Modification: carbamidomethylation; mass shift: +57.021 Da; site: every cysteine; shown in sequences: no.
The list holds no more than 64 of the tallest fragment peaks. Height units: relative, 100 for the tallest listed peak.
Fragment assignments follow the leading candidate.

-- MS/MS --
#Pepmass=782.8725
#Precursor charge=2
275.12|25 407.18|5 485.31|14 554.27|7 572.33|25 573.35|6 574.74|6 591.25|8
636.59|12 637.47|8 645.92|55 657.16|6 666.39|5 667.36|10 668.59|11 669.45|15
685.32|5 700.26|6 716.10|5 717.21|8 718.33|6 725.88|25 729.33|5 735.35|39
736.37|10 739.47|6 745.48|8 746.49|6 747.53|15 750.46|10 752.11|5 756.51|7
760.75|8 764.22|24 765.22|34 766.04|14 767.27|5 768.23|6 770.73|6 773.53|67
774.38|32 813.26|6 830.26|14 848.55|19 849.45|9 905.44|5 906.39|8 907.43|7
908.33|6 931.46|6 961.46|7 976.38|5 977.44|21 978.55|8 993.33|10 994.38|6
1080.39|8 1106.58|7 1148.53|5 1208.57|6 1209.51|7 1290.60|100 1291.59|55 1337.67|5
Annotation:
275.12 b2
485.31 y5
554.27 y6-H2O
572.33 y6
573.35 y6 iso1
645.92 y12 2+
700.26 b6-NH3
717.21 b6
725.88 y13 2+
735.35 y7
736.37 y7 iso1
773.53 prec-H2O 2+
813.26 b7-NH3
830.26 b7
848.55 y8
849.45 y8 iso1
976.38 b8-NH3
977.44 y9
978.55 y9 iso1
993.33 b8
994.38 b8 iso1
1080.39 b9
1106.58 y10
1290.60 y12
1291.59 y12 iso1
ID: NCPSEEIYSPAAVK (confidence 0.99)
Modified residues: only the fixed ones
Calculated monoisotopic mass: 1563.7239 Da
Precursor error: +4.2 ppm
Explained intensity: 61%
Order not fixed by the main ion series: P3-S4, P10-K14

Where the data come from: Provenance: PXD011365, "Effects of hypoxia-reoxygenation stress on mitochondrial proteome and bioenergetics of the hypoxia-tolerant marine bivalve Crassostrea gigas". The biological material was derived from Magallana gigas. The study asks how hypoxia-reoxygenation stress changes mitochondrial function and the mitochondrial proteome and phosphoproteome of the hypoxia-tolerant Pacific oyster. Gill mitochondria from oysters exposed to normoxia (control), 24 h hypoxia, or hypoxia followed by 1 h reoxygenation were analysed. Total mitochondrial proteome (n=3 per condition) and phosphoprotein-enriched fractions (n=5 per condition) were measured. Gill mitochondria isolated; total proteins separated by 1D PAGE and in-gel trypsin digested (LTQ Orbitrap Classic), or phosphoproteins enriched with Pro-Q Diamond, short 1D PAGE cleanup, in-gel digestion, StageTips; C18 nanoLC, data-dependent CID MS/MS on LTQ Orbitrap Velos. Conditions of this sample: material: gill mitochondria; extract: phosphoprotein-enriched mitochondrial proteins. The enzyme used for digestion was trypsin. Expect fragment mass errors of up to 0.5 m/z.